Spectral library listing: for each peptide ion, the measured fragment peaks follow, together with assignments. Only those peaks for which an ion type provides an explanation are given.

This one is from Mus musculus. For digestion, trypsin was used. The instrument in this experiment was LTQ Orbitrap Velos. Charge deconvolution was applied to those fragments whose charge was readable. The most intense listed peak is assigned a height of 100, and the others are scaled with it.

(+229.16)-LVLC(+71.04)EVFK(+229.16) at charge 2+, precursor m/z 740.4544
120.081 (9) <imm F>;
213.160 (2) <internal-VL>;
230.170 (100) <cleaved tag>;
304.097 (4) <internal-C(+71.04)E>;
315.260 (33) <a1>;
343.255 (68) <b1>;
376.276 (28) <y1>;
403.166 (5) <internal-C(+71.04)EV>;
414.329 (12) <a2>;
417.181 (4) <internal-LC(+71.04)E>;
442.323 (53) <b2>;
516.248 (3) <internal-VLC(+71.04)E>;
523.345 (36) <y2>;
527.416 (5) <a3>;
555.408 (30) <b3>;
622.415 (23) <y3>;
701.458 (6) <a4>;
729.454 (12) <b4>;
751.456 (16) <y4>;
830.500 (7) <a5>;
858.497 (34) <b5>;
925.503 (31) <y5>;
957.563 (18) <b6>;
1038.587 (25) <y6>;
1104.632 (4) <b7>;
1137.654 (17) <y7>;
1479.903 (52) <p>
Probability: 99%

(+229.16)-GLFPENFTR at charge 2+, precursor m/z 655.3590
112.087 (9) <imm R-NH3>;
120.081 (58) <imm F>;
158.093 (12) <y1-NH3>;
175.119 (51) <y1>;
199.108 (5) <internal-PE-CO>;
221.129 (3) <internal-FT-CO>;
227.103 (13) <internal-PE>;
230.170 (40) <cleaved tag>;
234.124 (5) <internal-NF-CO>;
249.124 (4) <internal-FT>;
259.140 (17) <y2-NH3>;
259.197 (8) <a1>;
262.118 (4) <internal-NF>;
276.167 (7) <y2>;
287.192 (31) <b1>;
341.146 (26) <internal-PEN>;
372.281 (30) <a2>;
400.277 (51) <b2>;
406.206 (4) <y3-NH3>;
423.238 (5) <y3>;
488.216 (8) <internal-FPEN>;
519.349 (19) <a3>;
520.253 (10) <y4-NH3>;
537.279 (24) <y4>;
547.345 (100) <b3>;
589.266 (3) <internal-PENFT>;
646.851 (2) <p-NH3²⁺>;
666.319 (2) <y5>;
745.447 (8) <a5>;
746.348 (15) <y6-NH3>;
763.375 (36) <y6>;
773.441 (30) <b5>;
859.491 (7) <a6>;
887.483 (33) <b6>;
893.421 (3) <y7-NH3>;
910.445 (18) <y7>;
1006.556 (5) <a7>;
1023.523 (10) <y8>;
1034.545 (4) <b7>;
1309.710 (82) <p>
Probability: 99%

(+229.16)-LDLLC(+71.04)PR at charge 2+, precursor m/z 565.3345
112.086 (9) <imm R-NH3>;
158.091 (12) <y1-NH3>;
175.118 (20) <y1>;
229.117 (4) <internal-DL>;
230.168 (100) <cleaved tag>;
255.143 (59) <y2-NH3>;
272.170 (25) <y2>;
315.257 (14) <a1>;
342.200 (4) <internal-DLL>;
343.251 (14) <b1>;
429.187 (21) <y3-NH3>;
446.211 (8) <y3>;
458.278 (76) <b2>;
543.365 (8) <a3>;
559.300 (8) <y4>;
571.361 (68) <b3>;
656.451 (9) <a4>;
672.381 (72) <y5>;
684.444 (66) <b4>;
787.404 (24) <y6>;
830.495 (16) <a5>;
858.490 (13) <b5>
Probability: 98%